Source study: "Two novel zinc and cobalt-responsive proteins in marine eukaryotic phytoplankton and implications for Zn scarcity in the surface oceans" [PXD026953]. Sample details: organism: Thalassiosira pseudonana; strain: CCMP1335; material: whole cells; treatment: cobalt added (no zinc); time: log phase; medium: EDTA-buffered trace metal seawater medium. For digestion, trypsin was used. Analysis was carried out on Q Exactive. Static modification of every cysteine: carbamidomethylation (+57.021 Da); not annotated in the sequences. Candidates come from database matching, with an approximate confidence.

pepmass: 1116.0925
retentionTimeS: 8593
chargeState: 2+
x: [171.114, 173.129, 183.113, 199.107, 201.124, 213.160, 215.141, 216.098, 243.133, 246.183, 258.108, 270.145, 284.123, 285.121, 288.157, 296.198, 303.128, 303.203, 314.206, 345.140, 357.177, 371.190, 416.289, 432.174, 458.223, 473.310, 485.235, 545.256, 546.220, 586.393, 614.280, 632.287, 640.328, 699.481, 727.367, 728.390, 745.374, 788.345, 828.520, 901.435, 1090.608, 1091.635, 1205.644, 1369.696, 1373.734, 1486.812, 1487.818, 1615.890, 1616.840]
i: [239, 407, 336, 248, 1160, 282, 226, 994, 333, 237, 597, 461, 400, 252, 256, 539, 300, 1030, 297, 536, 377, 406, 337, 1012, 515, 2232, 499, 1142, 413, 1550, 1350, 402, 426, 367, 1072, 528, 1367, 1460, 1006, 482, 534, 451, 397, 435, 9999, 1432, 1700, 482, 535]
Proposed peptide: ISLSSQELPADFDELIGLGVK
Probability: 99%
Also possible: none
Mods: none | Molecular formula: C100H163N23O34 | Calculated mass: 2230.1733 Da | Matched intensity: 76% | Bonds covered: 13 of 20 | Protein: Orn/DAP/Arg decarboxylase 2 N-terminal domain-containing protein (THAPSDRAFT_20613, B8BT13) | Residues: 135-155 | Observed mass: 2230.170 Da | Order not fixed by the main ion series: I1-S2, S4-E7, P9-A10, F12-D13, V20-K21
Marked peaks: y13 = 1373.734, y5 = 473.310, y14+i = 1487.818, y6 = 586.393, y14 = 1486.812, b7 = 745.374, b2 = 201.124, b7-H2O = 727.367, y3 = 303.203, int. SSQE = 432.174, y8 = 828.520, int. SQ = 216.098, int. QE = 258.108, b3-H2O = 296.198, int. SQE = 345.140, y10 = 1090.608, int. SQEL = 458.223, int. SLS-H2O = 270.145, int. PADFD = 546.220, a2 = 173.129, int. PAD = 284.123, y11 = 1205.644, y7 = 699.481, y4 = 416.289, b2-H2O = 183.113, int. EL = 243.133, b3 = 314.206, int. SLS = 288.157, int. IG = 171.114, y2 = 246.183, int. EL-CO = 215.141